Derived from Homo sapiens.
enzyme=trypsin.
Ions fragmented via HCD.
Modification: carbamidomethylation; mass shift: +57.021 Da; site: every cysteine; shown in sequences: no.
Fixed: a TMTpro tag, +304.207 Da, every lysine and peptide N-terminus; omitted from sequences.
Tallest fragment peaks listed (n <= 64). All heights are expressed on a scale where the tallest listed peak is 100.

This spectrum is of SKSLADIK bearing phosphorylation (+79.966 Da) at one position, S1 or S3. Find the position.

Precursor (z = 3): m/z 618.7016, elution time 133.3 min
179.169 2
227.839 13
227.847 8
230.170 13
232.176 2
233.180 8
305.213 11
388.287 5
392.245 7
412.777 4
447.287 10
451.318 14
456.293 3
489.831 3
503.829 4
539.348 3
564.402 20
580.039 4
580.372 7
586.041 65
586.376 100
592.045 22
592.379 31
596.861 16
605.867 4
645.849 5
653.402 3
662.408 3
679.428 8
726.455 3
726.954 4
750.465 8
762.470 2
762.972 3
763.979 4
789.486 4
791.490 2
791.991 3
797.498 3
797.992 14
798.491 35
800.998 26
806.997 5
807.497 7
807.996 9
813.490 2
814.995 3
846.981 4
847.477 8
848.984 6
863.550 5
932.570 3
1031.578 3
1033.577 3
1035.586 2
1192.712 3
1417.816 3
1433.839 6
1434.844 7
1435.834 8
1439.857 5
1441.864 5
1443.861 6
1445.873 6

There is a fit between b1 at 392.245 and b2^2+ at 412.777 and S3, and none between b1 at 392.245 and b2^2+ at 412.777 and S1. site: S3 | peptide: SKS(+79.97)LADIK.

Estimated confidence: secure
Fragment matches:
586.376,parent-H3PO4^3+ isotope
586.041,parent-H3PO4^3+
564.402,y2
596.861,b6-H3PO4^2+
451.318,y1
305.213,tag ion
447.287,b3-H3PO4^2+
679.428,y3
750.465,y4
392.245,b1
645.849,b6^2+
863.550,y5
412.777,b2^2+
503.829,b4-H3PO4^2+
539.348,b5-H3PO4^2+
932.570,y6-H3PO4
1192.712,b6-H3PO4
653.402,b7-H3PO4^2+
662.408,y3-NH3